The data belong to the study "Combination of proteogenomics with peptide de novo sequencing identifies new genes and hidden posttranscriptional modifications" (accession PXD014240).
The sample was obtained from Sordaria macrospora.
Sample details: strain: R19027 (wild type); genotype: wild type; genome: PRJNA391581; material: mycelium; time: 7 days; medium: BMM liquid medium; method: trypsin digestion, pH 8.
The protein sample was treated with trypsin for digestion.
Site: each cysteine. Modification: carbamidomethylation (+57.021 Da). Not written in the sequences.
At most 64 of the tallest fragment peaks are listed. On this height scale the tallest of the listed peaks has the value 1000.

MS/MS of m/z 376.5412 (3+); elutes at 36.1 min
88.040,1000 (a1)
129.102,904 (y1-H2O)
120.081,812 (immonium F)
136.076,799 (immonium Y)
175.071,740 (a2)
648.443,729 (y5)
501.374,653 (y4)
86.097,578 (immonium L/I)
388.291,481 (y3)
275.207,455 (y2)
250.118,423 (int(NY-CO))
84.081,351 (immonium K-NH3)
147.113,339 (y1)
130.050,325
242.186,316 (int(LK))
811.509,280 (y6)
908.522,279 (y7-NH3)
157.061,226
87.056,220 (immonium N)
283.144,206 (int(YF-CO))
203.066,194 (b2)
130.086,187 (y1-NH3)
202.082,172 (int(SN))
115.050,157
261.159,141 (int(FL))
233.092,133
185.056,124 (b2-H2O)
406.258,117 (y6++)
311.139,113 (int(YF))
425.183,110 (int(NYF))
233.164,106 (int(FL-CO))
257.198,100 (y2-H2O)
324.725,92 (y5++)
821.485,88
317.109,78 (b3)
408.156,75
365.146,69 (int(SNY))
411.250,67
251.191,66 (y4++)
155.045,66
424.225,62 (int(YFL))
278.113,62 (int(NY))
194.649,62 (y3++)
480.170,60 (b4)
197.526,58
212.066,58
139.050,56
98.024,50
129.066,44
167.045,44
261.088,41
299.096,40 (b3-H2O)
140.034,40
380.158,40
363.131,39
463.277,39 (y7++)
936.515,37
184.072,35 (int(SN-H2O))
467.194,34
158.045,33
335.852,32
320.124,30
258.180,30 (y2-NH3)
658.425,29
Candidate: DSNYFLLKK 0.99
Mods: none
Molecular formula: C53H82N12O15
Intensity explained: 87%
Backbone bonds with an ion: 7 of 8
From protein: 6-phosphogluconolactonase (SMACR_00174, A0A8S8ZIU3)
Residues: 87-95
Taxon: Sordaria macrospora
Precursor neutral mass: 1126.602 Da